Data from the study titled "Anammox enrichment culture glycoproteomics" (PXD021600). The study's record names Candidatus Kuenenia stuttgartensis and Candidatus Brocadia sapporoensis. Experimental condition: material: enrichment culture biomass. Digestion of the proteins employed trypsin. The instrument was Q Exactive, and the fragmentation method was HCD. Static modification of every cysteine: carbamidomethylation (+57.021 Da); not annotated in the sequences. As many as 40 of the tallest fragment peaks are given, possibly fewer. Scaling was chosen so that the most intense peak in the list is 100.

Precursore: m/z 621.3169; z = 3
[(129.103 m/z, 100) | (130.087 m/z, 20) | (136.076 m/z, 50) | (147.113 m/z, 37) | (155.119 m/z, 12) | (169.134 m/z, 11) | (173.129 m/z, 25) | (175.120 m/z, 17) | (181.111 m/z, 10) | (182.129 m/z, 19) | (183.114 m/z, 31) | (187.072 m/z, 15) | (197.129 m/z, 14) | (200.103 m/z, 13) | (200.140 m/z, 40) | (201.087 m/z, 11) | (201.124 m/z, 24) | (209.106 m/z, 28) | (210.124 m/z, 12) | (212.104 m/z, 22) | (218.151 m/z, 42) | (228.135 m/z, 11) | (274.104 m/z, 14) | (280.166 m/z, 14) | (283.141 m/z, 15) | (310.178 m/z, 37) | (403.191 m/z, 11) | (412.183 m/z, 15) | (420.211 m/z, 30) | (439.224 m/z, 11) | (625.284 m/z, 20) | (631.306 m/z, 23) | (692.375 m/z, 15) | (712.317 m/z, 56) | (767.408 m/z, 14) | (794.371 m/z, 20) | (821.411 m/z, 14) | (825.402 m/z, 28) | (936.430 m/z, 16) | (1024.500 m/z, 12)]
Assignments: y1 147.113; y2 310.178; y3 439.224; y5 625.284; y6 712.317; y7 825.402; y9 1024.500; b2 228.135; y1-H2O 129.103; y1-NH3 130.087; y8-NH3 936.430; b2-H2O 210.124; b7-NH3 692.375; b8-NH3 821.411; a2 200.140; LS-CO internal 173.129; LS-H2O internal 183.114; GE internal 187.072; AQ internal 200.103; AE internal 201.087; LS internal 201.124; PN internal 212.104; SGE internal 274.104; PNA internal 283.141; PNAE internal 412.183; immonium Y 136.076
Proposed peptides:
1) QVAKPNAEAQLSGEEYK [99%]
Molecular formula: C80H128N22O29 | Theoretical neutral mass: 1860.9218 Da | Precursor mass error: +3.8 ppm | Backbone bonds with an ion: 8 of 16 | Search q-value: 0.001 | Observed mass: 1860.929 Da | Stretches of unproven order: Q1-V2, A3-E8, A9-Q10, G13-E14